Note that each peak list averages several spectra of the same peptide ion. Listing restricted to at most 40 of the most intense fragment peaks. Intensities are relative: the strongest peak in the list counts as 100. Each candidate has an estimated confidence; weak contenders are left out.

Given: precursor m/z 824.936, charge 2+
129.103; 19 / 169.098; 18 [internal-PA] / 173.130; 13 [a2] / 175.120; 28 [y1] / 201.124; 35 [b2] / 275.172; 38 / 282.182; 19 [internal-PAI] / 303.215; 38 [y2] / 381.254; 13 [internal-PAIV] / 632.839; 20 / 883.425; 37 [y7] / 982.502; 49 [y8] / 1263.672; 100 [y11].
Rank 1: ISGQPAIVTSYNDKR
P(correct): 0.90
Mods: none | Calculated mass: 1647.8580 Da | Bonds covered: 6 of 14 | Protein match: DNA topoisomerase 3 (topB, P14294) | Residues: 269-283 | Organism: Escherichia coli

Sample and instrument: Species sampled: Escherichia coli. The experiment used HCD for fragmentation.